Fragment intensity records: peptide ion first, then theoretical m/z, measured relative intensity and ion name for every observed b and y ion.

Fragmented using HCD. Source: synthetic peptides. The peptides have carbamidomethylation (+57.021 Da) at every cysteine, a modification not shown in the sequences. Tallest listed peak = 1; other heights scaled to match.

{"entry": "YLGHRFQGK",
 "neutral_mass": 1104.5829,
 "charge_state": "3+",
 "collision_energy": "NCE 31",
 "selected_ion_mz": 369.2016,
 "mz_array": [147.1128, 204.1343, 277.1547, 318.1848, 332.1928, 386.7143, 387.7059, 415.2250, 471.7670, 479.2613, 635.3624, 772.4213, 829.4427],
 "intensity_array": [0.170, 0.320, 0.040, 0.020, 0.020, 0.330, 0.010, 1.000, 0.390, 0.090, 0.280, 0.060, 0.120],
 "ion": ["y1", "y2", "b2", "y5²⁺", "y3", "y6²⁺", "b6²⁺", "y7²⁺", "y8²⁺", "y4", "y5", "y6", "y7"]}

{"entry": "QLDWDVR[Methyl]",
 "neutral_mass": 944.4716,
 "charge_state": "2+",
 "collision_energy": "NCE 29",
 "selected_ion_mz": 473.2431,
 "mz_array": [189.1346, 242.1499, 288.2030, 295.1583, 352.6718, 357.1768, 403.2299, 589.3093, 704.3362, 817.4203],
 "intensity_array": [0.140, 0.050, 1.000, 0.030, 0.020, 0.010, 0.530, 0.330, 0.660, 0.090],
 "ion": ["y1", "b2", "y2", "y4²⁺", "y5²⁺", "b3", "y3", "y4", "y5", "y6"]}

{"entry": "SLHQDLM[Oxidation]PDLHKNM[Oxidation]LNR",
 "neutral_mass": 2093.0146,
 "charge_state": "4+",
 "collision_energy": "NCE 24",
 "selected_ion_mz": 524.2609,
 "mz_array": [347.6796, 418.5522, 421.1973, 467.5640, 505.2586, 521.2847, 581.2678, 627.3246, 631.9734, 694.3519, 700.8423, 841.3873],
 "intensity_array": [0.069, 0.172, 0.207, 0.034, 0.069, 0.103, 0.069, 1.000, 0.069, 0.172, 0.034, 0.034],
 "ion": ["b6²⁺", "y10³⁺", "b7²⁺", "y11³⁺", "y12³⁺", "y8²⁺", "b5", "y10²⁺", "y15³⁺", "b6", "y11²⁺", "b7"]}

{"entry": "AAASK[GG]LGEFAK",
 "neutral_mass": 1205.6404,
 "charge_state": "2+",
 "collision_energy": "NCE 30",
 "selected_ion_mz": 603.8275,
 "mz_array": [143.0815, 147.1128, 214.1186, 218.1499, 301.1506, 365.2183, 453.7558, 494.2609, 497.2718, 532.7904, 543.2885, 551.2824, 568.3090, 656.3726, 664.3665, 713.3940, 842.4366, 906.5043, 989.5051, 993.5364, 1060.5422, 1064.5735, 1135.6106],
 "intensity_array": [0.620, 0.250, 0.250, 0.190, 0.080, 0.300, 0.160, 0.100, 0.620, 0.850, 0.130, 0.980, 0.270, 0.110, 1.000, 0.030, 0.070, 0.450, 0.060, 0.770, 0.060, 0.570, 0.050],
 "ion": ["b2", "y1", "b3", "y2", "b4", "y3", "y7²⁺", "y4", "y8²⁺", "y9²⁺", "b5", "y5", "y10²⁺", "b6", "y6", "b7", "b8", "y7", "b9", "y8", "b10", "y9", "y10"]}

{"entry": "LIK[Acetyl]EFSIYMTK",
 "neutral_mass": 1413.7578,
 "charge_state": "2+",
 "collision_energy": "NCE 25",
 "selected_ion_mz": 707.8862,
 "mz_array": [147.1128, 227.1754, 248.1605, 379.2010, 397.2809, 526.3235, 542.2643, 594.8021, 651.3441, 655.3484, 673.3920, 742.3804, 760.4240, 873.5081, 889.4488, 1018.4914, 1036.5714, 1167.6118, 1188.5969, 1301.6810],
 "intensity_array": [0.030, 0.210, 0.070, 0.070, 0.330, 0.100, 0.130, 1.000, 0.260, 0.040, 0.040, 0.170, 0.020, 0.020, 0.340, 0.540, 0.030, 0.010, 0.700, 0.020],
 "ion": ["y1", "b2", "y2", "y3", "b3", "b4", "y4", "y9²⁺", "y10²⁺", "y5", "b5", "y6", "b6", "b7", "y7", "y8", "b8", "b9", "y9", "y10"]}

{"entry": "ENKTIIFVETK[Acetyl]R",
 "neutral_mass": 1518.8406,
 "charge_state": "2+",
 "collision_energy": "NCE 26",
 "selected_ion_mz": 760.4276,
 "mz_array": [175.1190, 372.1878, 446.2722, 473.2354, 575.3148, 586.3195, 638.8848, 674.3832, 695.9062, 699.4036, 821.4516, 934.5356, 1047.6198, 1148.6674],
 "intensity_array": [0.040, 0.170, 0.130, 0.190, 0.200, 0.170, 0.320, 0.260, 0.180, 0.060, 0.970, 1.000, 0.580, 0.720],
 "ion": ["y1", "b3", "y3", "b4", "y4", "b5", "y10²⁺", "y5", "y11²⁺", "b6", "y6", "y7", "y8", "y9"]}

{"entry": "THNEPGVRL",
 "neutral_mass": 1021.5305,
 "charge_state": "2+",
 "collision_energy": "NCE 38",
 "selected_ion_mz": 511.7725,
 "mz_array": [132.1019, 239.1139, 271.1765, 288.2030, 353.1568, 387.2714, 444.2929, 461.2487, 482.1994, 541.3456, 670.3882, 784.4312, 921.4901],
 "intensity_array": [0.020, 0.780, 0.070, 0.030, 0.150, 0.010, 0.040, 0.190, 0.060, 0.960, 0.210, 1.000, 0.010],
 "ion": ["y1", "b2", "y5²⁺", "y2", "b3", "y3", "y4", "y8²⁺", "b4", "y5", "y6", "y7", "y8"]}

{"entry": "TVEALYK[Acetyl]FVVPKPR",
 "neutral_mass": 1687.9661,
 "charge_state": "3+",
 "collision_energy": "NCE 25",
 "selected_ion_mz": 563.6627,
 "mz_array": [201.1234, 249.1634, 272.1717, 298.6976, 330.1660, 401.2031, 421.7660, 497.3195, 506.8188, 588.3504, 596.3879, 644.8925, 680.4110, 695.4563, 744.9323, 794.4665, 842.5247, 1012.6302],
 "intensity_array": [0.180, 0.010, 0.020, 0.020, 0.030, 0.030, 0.020, 0.100, 0.050, 0.160, 0.040, 0.130, 0.230, 0.030, 1.000, 0.030, 0.050, 0.020],
 "ion": ["b2", "y4²⁺", "y2", "y5²⁺", "b3", "b4", "y7²⁺", "y4", "y8²⁺", "y9²⁺", "y5", "y10²⁺", "y11²⁺", "y6", "y12²⁺", "y13²⁺", "y7", "y8"]}

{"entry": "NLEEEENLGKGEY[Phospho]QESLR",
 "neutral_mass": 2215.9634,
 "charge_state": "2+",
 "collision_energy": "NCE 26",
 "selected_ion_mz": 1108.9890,
 "mz_array": [175.1190, 228.1343, 288.2030, 375.2350, 486.2195, 615.2620, 632.3362, 737.3403, 744.3046, 793.3245, 801.8616, 858.3476, 866.3829, 875.3658, 930.9042, 971.4316, 995.4255, 1051.9675, 1061.4299, 1189.5249, 1246.5464, 1342.6121, 1359.6304],
 "intensity_array": [0.170, 0.180, 0.060, 0.220, 0.080, 0.110, 0.060, 0.070, 0.190, 0.060, 0.060, 0.080, 0.110, 0.240, 0.230, 0.360, 0.240, 0.210, 1.000, 0.170, 0.570, 0.070, 0.200],
 "ion": ["y1", "b2", "y2", "y3", "b4", "b5", "y5", "y12²⁺", "b6", "b13²⁺", "y13²⁺", "b7", "y14²⁺", "y6", "y15²⁺", "b8", "y16²⁺", "y17²⁺", "y8", "y9", "y10", "b12", "y11"]}

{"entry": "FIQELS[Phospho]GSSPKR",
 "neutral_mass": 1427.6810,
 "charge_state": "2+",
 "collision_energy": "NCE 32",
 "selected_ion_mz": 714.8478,
 "mz_array": [175.1190, 261.1598, 389.2183, 400.2667, 487.2987, 518.2609, 584.7715, 631.3522, 798.3506, 911.4346, 1040.4772],
 "intensity_array": [0.560, 0.750, 0.890, 0.390, 0.570, 1.000, 0.090, 0.160, 0.720, 0.400, 0.370],
 "ion": ["y1", "b2", "b3", "y3", "y4", "b4", "y10²⁺", "y6", "y7", "y8", "y9"]}

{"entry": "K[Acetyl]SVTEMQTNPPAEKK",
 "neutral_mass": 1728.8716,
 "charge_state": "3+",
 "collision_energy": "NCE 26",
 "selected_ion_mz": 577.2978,
 "mz_array": [147.1128, 258.1448, 275.2078, 335.2001, 357.2133, 359.6756, 392.2216, 404.2504, 423.7049, 442.7455, 458.2609, 474.2288, 506.7747, 531.2502, 572.3402, 587.3035, 628.3030, 636.8163, 669.3930, 687.3401, 718.3440, 736.8743, 780.3903, 783.4359, 846.4026, 884.4836, 947.4503, 1012.5422, 1061.4932],
 "intensity_array": [0.050, 0.150, 0.070, 0.330, 0.110, 0.080, 0.090, 0.010, 0.080, 0.060, 0.050, 0.120, 0.040, 0.030, 0.170, 0.320, 0.020, 0.060, 1.000, 0.260, 0.150, 0.410, 0.310, 0.240, 0.120, 0.270, 0.030, 0.030, 0.050],
 "ion": ["y1", "b2", "y2", "y6²⁺", "b3", "b6²⁺", "y7²⁺", "y3", "b7²⁺", "y8²⁺", "b4", "b8²⁺", "y9²⁺", "b9²⁺", "y5", "b5", "b11²⁺", "y11²⁺", "y6", "y12²⁺", "b6", "y13²⁺", "y14²⁺", "y7", "b7", "y8", "b8", "y9", "b9"]}

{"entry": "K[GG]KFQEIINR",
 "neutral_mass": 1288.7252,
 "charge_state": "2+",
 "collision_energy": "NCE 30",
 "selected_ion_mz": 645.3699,
 "mz_array": [175.1190, 289.1619, 371.2401, 402.2459, 515.3300, 518.3085, 524.3009, 644.3726, 646.3671, 772.4312, 775.4097, 888.4938, 919.4996, 1001.5778, 1047.5946, 1115.6207],
 "intensity_array": [0.090, 0.100, 0.310, 0.100, 0.140, 0.100, 0.140, 0.150, 0.040, 0.280, 0.040, 0.060, 1.000, 0.040, 0.170, 0.020],
 "ion": ["y1", "y2", "b2", "y3", "y4", "b3", "y8²⁺", "y5", "b4", "y6", "b5", "b6", "y7", "b7", "y8", "b8"]}

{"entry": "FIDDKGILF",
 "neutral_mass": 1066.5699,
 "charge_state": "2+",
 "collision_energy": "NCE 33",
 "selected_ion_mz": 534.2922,
 "mz_array": [166.0863, 261.1598, 279.1703, 376.1867, 395.2107, 491.2137, 577.3708, 619.3086, 676.3301, 692.3978, 789.4141, 807.4247, 902.4982],
 "intensity_array": [0.950, 0.290, 0.290, 0.070, 0.010, 0.090, 0.110, 0.130, 0.700, 0.170, 1.000, 0.830, 0.180],
 "ion": ["y1", "b2", "y2", "b3", "b7²⁺", "b4", "y5", "b5", "b6", "y6", "b7", "y7", "b8"]}

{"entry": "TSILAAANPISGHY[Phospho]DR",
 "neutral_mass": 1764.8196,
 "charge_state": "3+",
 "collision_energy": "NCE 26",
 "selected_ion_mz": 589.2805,
 "mz_array": [175.1190, 189.0870, 302.1711, 415.2551, 486.2922, 512.7160, 533.1755, 569.7375, 605.2560, 640.7746, 670.2345, 676.2932, 727.2559, 732.8352, 742.4094, 789.3773, 814.2880, 832.8932, 927.3720, 1024.4248, 1138.4678, 1209.5049],
 "intensity_array": [0.030, 0.110, 0.180, 0.060, 0.010, 0.250, 0.020, 0.180, 0.220, 0.500, 0.020, 1.000, 0.070, 0.710, 0.010, 0.160, 0.160, 0.020, 0.030, 0.200, 0.040, 0.010],
 "ion": ["y1", "b2", "b3", "b4", "b5", "y8²⁺", "y3", "y9²⁺", "y10²⁺", "y11²⁺", "y4", "y12²⁺", "y5", "y13²⁺", "b8", "y14²⁺", "y6", "y15²⁺", "y7", "y8", "y9", "y10"]}